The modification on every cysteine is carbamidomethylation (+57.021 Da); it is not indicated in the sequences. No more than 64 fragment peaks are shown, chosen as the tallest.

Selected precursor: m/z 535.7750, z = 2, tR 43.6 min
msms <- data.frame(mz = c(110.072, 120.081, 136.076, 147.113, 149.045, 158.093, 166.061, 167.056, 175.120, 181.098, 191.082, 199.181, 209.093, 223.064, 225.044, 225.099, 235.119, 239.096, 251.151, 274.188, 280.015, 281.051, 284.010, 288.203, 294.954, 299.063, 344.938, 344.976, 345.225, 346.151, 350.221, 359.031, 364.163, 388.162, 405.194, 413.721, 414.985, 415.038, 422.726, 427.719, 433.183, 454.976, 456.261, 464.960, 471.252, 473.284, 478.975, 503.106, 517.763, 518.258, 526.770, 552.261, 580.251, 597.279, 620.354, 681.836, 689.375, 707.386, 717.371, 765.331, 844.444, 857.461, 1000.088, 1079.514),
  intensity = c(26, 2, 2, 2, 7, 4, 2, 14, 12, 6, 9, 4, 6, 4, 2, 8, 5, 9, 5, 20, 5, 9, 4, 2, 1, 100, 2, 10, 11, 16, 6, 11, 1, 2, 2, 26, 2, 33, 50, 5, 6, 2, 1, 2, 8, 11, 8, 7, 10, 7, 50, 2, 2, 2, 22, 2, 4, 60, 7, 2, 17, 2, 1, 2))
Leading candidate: EPHSFQGLR
How sure: 99%
Other contenders: none close
Modified residues: none
Monoisotopic mass: 1069.5305 Da
Error: +4.6 ppm
Source protein: Leucine-rich repeat and immunoglobulin-like domain-containing nogo receptor-interacting protein 2 (LINGO2, Q7L985)
Residues: 313-321
Species: Homo sapiens
Identified fragments:
* 175.12 = y1
* 288.20 = y2
* 345.23 = y3
* 473.28 = y4
* 620.35 = y5
* 707.39 = y6
* 844.44 = y7
* 422.73 = y7++
* 471.25 = y8++
* 364.16 = b3
* 158.09 = y1-NH3
* 456.26 = y4-NH3
* 689.38 = y6-H2O
* 413.72 = y7-H2O++
* 209.09 = b2-H2O
* 346.15 = b3-H2O
* 433.18 = b4-H2O
* 580.25 = b5-H2O
* 765.33 = b7-H2O
* 526.77 = precursor-H2O++
* 225.10 = int HS
* 235.12 = int PH
* 597.28 = int PHSFQ
* 110.07 = imm. H
* 120.08 = imm. F

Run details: organism=Homo sapiens. The fragmentation method was HCD.